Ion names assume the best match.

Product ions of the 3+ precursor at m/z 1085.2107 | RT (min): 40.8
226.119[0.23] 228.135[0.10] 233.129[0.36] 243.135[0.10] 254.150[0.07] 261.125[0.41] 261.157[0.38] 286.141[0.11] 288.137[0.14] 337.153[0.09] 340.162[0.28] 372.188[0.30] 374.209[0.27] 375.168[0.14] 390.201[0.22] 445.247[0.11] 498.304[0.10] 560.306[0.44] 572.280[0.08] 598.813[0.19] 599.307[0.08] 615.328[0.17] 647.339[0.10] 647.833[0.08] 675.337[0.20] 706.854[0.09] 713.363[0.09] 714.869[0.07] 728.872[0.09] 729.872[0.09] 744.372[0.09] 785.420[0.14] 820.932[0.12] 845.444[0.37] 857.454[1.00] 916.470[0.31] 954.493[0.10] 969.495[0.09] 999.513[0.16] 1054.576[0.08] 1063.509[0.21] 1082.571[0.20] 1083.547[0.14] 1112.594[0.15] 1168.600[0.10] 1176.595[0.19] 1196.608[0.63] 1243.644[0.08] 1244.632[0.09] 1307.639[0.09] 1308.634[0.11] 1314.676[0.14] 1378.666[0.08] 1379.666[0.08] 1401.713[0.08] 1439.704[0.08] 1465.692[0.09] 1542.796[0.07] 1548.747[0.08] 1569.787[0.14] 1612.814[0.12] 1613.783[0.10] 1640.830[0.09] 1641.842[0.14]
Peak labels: y2 +NK 261.157; y3 +E 390.201; y5 +GI 560.306; y6 +D 675.337; y8 +GL 845.444; y9 +A 916.470; y10 +M(+15.99) 1063.509; y11 +L 1176.595; y12 +M 1307.639; y13 +A 1378.666; y14 +S 1465.692; b2 +IE 243.135; b4 +VR 498.304; b7 +FPD 857.454; b8 +P 954.493; b10 +GA 1082.571; b11 +N 1196.608; b11++ 598.813; b12++ +P 647.339; b13++ +Y 728.872; b14 +L 1569.787; b14++ 785.420; b15 +A 1640.830; b15++ 820.932; y3-H2O 372.188; y10-CH4SO 999.513; y11-CH4SO 1112.594; y12-CH4SO 1243.644; y13-CH4SO 1314.676; y14-CH4SO 1401.713; b13-NH3 1439.704; a10 1054.576; int. PGA 226.119; int. PY-CO 233.129; int. PY 261.125; int. GLD 286.141; int. PGAN 340.162; int. PYL 374.209; int. NPY 375.168; int. PYLA 445.247; y12 iso1 1308.634; y13 iso1 1379.666; b15 iso1 1641.842
Interpretation: IEVRFPDPGANPYLAFSAMLM(+15.99)AGLDGIENK picked at isotope +1
Confidence in the match: 99%
Next best: nothing close
PTMs: oxidation on M21
Molecular formula: C146H226N36O44S2
Calculated mass: 3251.5995 Da
Matched intensity: 81%
Backbone bonds with an ion: 21 of 29
Protein: Glutamine synthetase (glnA, A0A0K2G9R8)
Position in protein: 356-385
Neutral mass: 3252.610 Da (M+1 peak)

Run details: The sample is from Nitrospira moscoviensis. Experimental condition: strain: M-1; genome: NZ_CP011801.1; material: cells; medium: NOB mineral salts medium with nitrite; setting: membrane bioreactor, steady state; extract: membrane protein fraction (DDM solubilised). Enzyme used for proteolysis: trypsin. Mass spectrometer used: Q Exactive.